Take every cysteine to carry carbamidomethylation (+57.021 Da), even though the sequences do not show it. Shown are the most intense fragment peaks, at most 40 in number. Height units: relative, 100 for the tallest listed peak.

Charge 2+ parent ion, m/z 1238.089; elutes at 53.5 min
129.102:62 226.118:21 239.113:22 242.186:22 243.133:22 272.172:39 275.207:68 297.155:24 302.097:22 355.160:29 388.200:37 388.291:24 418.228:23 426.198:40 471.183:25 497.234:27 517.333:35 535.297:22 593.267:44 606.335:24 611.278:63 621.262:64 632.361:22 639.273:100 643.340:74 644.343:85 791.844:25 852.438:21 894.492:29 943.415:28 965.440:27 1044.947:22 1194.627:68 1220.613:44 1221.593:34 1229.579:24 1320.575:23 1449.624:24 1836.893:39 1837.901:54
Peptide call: EN[+0.9840]GVTHPIDYHTTDYVDEIKK (very likely, 90%)
Molecular formula: C109H163N27O39
Monoisotopic mass: 2474.1601 Da
Bond coverage: 7 of 20
Protein match: Synaptic vesicle membrane protein VAT-1 homolog (VAT1, Q99536)
Location: 231-251
Organism: Homo sapiens
What each peak is: 129.10: y1-H2O | 275.21: y2 | 302.10: b3 | 388.29: y3 | 517.33: y4 | 611.28: a6 | 621.26: b6-H2O | 632.36: y5 | 639.27: b6 | 894.49: y7 | 1229.58: precursor-NH3^2+ | 1449.62: b13-NH3 | 1836.89: y15 | 1837.90: y15 isotope

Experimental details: The sample was obtained from Homo sapiens. Conditions of this sample: clinical group: histologically normal; time: fetal; material: brain; extract: basic reversed-phase peptide fractionation; method: basic reversed-phase fractionation, LTQ Orbitrap Elite; fraction: 23. Digestion was done with trypsin. Tandem mass spectra were obtained by HCD.